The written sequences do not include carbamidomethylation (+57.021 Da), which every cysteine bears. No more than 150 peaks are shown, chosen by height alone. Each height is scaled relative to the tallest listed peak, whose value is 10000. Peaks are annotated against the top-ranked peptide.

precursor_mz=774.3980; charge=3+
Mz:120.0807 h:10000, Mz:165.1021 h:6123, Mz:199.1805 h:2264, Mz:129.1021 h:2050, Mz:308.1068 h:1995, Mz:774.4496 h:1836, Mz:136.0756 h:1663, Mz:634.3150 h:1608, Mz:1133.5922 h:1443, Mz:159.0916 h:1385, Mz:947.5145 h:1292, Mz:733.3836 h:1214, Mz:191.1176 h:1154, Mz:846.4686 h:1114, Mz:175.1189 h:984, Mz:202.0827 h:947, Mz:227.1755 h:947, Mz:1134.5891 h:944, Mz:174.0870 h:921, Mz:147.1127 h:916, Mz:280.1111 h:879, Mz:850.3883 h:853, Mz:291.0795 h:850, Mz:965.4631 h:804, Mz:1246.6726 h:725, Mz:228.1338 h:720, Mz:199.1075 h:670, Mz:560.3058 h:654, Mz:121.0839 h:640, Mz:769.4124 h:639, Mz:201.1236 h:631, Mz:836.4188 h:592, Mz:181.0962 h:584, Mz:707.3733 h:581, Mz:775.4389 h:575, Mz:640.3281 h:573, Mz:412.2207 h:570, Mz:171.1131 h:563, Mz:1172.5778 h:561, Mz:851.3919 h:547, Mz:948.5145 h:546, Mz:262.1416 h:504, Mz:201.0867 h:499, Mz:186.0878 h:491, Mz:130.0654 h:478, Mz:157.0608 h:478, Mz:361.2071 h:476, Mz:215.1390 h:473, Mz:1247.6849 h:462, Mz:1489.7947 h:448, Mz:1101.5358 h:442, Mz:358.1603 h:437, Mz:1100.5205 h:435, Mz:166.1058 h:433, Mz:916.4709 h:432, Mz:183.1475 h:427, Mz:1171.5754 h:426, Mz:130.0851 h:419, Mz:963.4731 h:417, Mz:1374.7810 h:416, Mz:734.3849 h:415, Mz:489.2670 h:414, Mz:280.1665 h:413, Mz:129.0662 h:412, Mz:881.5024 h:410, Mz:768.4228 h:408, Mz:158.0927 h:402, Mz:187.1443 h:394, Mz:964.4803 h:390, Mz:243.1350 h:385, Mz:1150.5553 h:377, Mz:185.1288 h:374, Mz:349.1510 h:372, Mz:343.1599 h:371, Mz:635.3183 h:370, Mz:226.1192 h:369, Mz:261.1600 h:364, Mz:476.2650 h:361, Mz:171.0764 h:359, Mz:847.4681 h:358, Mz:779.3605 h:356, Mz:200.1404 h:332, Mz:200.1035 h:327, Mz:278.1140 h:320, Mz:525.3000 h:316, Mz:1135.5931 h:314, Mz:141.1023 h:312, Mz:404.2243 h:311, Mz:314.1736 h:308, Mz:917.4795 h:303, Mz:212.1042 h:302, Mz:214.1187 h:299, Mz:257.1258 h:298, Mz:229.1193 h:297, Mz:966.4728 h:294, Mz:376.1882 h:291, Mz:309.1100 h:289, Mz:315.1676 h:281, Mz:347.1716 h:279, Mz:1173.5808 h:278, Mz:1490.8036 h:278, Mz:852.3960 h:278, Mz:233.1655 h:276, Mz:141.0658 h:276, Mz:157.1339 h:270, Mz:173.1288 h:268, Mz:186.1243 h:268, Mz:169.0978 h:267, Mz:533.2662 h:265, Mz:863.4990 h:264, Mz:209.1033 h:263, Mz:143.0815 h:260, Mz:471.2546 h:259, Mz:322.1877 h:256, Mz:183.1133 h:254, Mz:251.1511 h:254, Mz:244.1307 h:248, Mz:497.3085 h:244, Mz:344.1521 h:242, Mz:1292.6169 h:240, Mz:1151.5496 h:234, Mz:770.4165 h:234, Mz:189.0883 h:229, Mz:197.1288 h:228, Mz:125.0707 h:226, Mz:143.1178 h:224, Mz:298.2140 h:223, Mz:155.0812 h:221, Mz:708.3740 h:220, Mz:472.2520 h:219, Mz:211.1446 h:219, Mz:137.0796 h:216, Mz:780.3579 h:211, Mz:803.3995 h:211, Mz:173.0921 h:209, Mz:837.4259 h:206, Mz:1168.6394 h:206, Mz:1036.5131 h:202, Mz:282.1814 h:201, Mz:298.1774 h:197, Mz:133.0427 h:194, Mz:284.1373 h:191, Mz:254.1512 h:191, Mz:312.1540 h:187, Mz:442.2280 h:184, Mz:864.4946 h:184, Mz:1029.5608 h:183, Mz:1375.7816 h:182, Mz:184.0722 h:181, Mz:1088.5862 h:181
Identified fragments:
175.12 y1 +R
404.22 y3 +QT
533.27 y4 +E
634.32 y5 +T
733.38 y6 +V
846.47 y7 +L
947.51 y8 +T
1133.59 y9 +W
1246.67 y10 +L
1374.78 y11 +K
1489.79 y12 +D
308.11 b2 +FC
158.09 y1-NH3
1171.58 b10-NH3
280.11 a2
280.17 int. PTV-H2O
298.18 int. PTV
315.17 int. TVN
343.16 int. NLD
412.22 int. PTVN
442.23 int. VNLD
471.25 int. NLDK
525.30 int. PTVNL
640.33 int. PTVNLD
120.08 imm F
133.04 imm C(cam)
159.09 imm W
121.08 imm F+i
309.11 b2+i
635.32 y5+i
734.38 y6+i
847.47 y7+i
948.51 y8+i
1134.59 y9+i
1135.59 y9+2i
1172.58 b10-NH3+i
1173.58 b10-NH3+2i
1247.68 y10+i
1375.78 y11+i
1490.80 y12+i
Top hit: FCPTVNLDKLWTLVTEQTR
Estimated probability: 0.90
Monoisotopic mass: 2320.1886 Da
Intensity explained: 38%
Bonds covered: 12 of 18
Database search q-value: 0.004
Taxon: Gallus gallus
Observed mass: 2320.172 Da
Stretches of unproven order: F1-C2, P3-L7, Q17-T18

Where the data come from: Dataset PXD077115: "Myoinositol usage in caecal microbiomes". The biological source of the sample is Gallus gallus. Conditions of this sample: material: enrichment culture cell pellet from caecal digesta; treatment: 13C-labelled myo-inositol, 1 mM; dose: 1 mM; time: 8 hour incubation; medium: anaerobic minimal medium, 39 °C. Protease for the digest: trypsin. Recorded with HCD fragmentation (instrument: Q Exactive HF).